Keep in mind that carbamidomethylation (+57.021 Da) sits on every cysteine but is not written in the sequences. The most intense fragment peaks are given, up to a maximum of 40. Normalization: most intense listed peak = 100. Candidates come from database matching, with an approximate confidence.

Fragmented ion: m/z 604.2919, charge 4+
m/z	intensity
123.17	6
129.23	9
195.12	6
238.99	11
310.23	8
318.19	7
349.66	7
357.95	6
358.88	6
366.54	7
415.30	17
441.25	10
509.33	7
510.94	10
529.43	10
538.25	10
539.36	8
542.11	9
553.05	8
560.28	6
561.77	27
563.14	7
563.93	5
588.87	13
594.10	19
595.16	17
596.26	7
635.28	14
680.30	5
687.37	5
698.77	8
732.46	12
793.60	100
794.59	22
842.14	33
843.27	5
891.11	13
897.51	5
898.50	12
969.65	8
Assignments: {"y5": 687.37, "y8^2+": 509.33, "y11^2+": 680.30, "y13^2+": 793.60, "y13^3+": 529.43, "y14^2+": 842.14, "y14^3+": 561.77, "y15^3+": 594.10, "b2": 195.12, "b6": 635.28, "b6^2+": 318.19, "b7": 732.46, "b8^2+": 415.30, "a9": 898.50}
Best candidate: GHPNNDPPPELNDENSEKRVR
Probability correct: 90%
Calculated mass: 2413.1371 Da; Bond coverage: 7 of 20; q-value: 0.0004; Residues whose order the peaks leave open: G1-H2, P3-D6, P9-E10, L11-D13, E14-S16, E17-R21

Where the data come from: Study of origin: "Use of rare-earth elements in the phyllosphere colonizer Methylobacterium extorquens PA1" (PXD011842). Sampled organism(s): Methylorubrum extorquens PA1. The sample: strain: PA1; material: bacterial cells. The sample was digested using trypsin. Setup: Orbitrap Fusion, HCD. Low-resolution MS/MS; allow 0.5 m/z on fragment masses.